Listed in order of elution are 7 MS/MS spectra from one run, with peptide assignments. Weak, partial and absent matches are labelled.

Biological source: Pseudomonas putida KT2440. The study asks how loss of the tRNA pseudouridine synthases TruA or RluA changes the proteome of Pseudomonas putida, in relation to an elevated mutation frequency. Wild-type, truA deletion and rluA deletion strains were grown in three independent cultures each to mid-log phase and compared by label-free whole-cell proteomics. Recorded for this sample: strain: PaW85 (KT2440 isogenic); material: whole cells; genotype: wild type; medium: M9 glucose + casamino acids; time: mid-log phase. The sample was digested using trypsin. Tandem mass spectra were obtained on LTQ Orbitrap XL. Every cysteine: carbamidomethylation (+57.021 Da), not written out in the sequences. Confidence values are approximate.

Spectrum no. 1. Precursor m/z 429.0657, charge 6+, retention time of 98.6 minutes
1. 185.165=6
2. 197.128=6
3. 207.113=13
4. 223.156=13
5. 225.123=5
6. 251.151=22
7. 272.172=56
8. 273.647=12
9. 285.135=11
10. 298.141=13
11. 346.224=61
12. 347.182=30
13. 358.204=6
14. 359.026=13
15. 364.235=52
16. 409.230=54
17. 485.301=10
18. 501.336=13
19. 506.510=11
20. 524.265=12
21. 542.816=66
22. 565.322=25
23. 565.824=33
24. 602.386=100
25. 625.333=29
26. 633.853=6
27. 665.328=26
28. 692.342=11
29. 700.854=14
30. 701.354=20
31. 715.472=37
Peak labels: 346.22 [b3-H2O]; 272.17 [y2]; 409.23 [y3]; 364.24 [b3]; 347.18 [y5++]; 251.15 [b2]; 223.16 [a2]; 273.65 [y4++]
Rank 1: HIIIATGSRPYRPADIDFHHPR
Certainty: 0.90

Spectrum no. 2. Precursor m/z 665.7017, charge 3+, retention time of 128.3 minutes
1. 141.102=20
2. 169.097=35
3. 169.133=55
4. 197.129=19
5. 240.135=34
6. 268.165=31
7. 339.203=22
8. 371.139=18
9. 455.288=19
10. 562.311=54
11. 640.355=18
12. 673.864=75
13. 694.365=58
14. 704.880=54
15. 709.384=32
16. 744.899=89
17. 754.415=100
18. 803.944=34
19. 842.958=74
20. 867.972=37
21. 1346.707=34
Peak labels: 744.90 [y14++]; 673.86 [y12++]; 842.96 [y16++]; 694.37 [y6]; 169.13 [internal PV-CO]; 169.10 [internal AP]; 240.14 [b3]; 1346.71 [y12]; 709.38 [y13++]; 268.17 [internal APV]; 339.20 [internal APVA]; 141.10 [internal AP-CO]; 197.13 [internal PV]
Rank 1: AAPAPVAAPVEQAKPGFFAR
Certainty: 0.90

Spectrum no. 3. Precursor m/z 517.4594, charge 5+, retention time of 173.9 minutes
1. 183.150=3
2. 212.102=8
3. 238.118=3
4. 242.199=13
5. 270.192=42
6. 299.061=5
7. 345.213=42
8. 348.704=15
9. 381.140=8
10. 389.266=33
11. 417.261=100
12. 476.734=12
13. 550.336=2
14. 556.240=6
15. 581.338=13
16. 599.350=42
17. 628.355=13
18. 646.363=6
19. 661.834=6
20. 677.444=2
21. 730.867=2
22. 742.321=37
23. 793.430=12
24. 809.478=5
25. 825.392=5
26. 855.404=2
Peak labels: 417.26 [b3]; 270.19 [b2]; 345.21 [y3]; 389.27 [a3]; 628.36 [b5]; 242.20 [a2]; 793.43 [y7]; 212.10 [internal PN]; 646.36 [y6]; 661.83 [y12++]
Rank 1: RLFPNADFYHASAYHFMGIPTK
Certainty: 0.90

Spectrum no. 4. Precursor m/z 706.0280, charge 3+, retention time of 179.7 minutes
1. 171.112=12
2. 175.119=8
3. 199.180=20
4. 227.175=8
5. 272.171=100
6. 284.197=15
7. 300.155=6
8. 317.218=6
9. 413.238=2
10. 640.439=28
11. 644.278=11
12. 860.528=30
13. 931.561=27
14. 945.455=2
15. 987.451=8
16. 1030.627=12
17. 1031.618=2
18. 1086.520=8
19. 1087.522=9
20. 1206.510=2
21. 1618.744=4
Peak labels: 272.17 [y2]; 199.18 [a2]; 284.20 [b3]; 171.11 [internal LG]; 644.28 [y5]; 227.18 [b2]; 175.12 [y1]; 300.16 [internal GLE]; 413.24 [internal LGLE]; 945.46 [y17++]
Rank 1: ILGLELGADDYLAKPCDPR
Certainty: 0.90

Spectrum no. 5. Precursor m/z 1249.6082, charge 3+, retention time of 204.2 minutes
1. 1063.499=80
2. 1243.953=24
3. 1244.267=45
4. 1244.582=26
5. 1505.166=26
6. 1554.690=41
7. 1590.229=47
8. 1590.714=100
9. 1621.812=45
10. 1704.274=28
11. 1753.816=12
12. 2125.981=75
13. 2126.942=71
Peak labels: 1063.50 [y19++]; 2125.98 [y19]; 1590.23 [y29++]; 1621.81 [b15]; 1554.69 [y28++]; 1505.17 [y27++]; 1243.95 [parent-NH3+++]
Rank 1: KLVNLAVETGCDALHPGYGFLSENAELAEICAER
Certainty: 0.60
Lower-ranked matches: none of these (prob. 0.40)

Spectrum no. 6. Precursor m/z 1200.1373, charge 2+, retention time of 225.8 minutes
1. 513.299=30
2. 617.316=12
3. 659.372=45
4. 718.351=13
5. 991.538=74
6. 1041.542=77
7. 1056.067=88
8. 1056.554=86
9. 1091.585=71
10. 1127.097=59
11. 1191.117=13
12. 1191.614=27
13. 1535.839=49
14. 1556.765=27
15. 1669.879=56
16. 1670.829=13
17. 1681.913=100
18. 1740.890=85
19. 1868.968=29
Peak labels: 1681.91 [y15]; 1056.07 [b19++]; 1740.89 [b16]; 1041.54 [y19++]; 991.54 [b18++]; 1091.59 [b20++]; 1127.10 [b21++]; 1669.88 [b15]; 659.37 [y6]; 1868.97 [b17]; 1556.77 [b14]; 1191.61 [parent-NH3++]; 718.35 [b7]; 1191.12 [parent-H2O++]; 617.32 [b6]
Rank 1: LGFPMATPELRDEVLAKLEAAQ
Certainty: 0.99

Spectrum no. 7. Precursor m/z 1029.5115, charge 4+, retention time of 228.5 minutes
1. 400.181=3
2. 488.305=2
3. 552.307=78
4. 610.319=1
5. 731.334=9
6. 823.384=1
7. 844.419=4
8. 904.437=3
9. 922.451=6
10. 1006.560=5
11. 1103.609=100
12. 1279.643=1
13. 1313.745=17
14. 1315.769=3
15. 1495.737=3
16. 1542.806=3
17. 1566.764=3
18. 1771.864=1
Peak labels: 1103.61 [y10]; 552.31 [y10++]; 1313.75 [y12]; 922.45 [b9]; 1006.56 [y9]; 1566.76 [b15]; 1542.81 [y15]; 1495.74 [b14]; 904.44 [b9-H2O]; 488.31 [y4]; 823.38 [b8]; 1279.64 [b12]
Rank 1: SGTLTYEAVKQTTDAGFGQSTCVGIGGDPIPGSNFIDILK
Certainty: 0.90